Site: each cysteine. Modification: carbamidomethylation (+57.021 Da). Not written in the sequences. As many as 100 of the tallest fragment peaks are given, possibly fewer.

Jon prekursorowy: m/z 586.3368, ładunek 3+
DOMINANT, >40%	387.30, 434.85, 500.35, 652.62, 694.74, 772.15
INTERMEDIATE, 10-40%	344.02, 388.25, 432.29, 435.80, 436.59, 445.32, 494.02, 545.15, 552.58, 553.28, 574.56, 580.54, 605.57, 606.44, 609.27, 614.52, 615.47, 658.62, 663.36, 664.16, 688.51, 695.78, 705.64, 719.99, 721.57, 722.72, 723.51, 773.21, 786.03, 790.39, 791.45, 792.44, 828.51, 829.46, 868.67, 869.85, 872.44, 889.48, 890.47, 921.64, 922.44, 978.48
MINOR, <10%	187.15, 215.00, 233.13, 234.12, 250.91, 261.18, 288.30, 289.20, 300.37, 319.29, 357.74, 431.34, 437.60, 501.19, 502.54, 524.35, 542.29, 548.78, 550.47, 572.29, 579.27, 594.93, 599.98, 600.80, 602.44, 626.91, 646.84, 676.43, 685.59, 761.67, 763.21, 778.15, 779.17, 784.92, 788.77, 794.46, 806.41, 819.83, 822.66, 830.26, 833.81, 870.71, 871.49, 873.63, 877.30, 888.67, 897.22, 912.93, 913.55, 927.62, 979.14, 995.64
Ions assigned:
319.29  y3
432.29  y4
658.62  y6
868.67  y8
434.85  y8++
721.57  y13++
772.15  y14++
828.51  y15++
790.39  b7
889.48  b8
445.32  b8++
494.02  b9++
550.47  b10++
663.36  b12++
719.99  b13++
187.15  a2
288.30  a3
580.54  prec-H2O+++
869.85  y8 13C
890.47  b8 13C
Call: TLTPMMDVPIILLTAK [99%]
Theoretical neutral mass: 1755.9879 Da; Share of listed intensity explained: 34%; Bonds covered: 9 of 15; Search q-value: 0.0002; Residues whose order the peaks leave open: P4-D7, T14-K16

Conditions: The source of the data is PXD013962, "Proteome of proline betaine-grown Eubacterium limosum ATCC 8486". Organism: Eubacterium limosum. Sample details: strain: ATCC 8486; material: cells; medium: defined medium with 50 mM proline betaine; treatment: growth substrate proline betaine. Cleaved with trypsin. Run on Orbitrap Fusion. Low-resolution MS/MS; allow 0.5 m/z on fragment masses.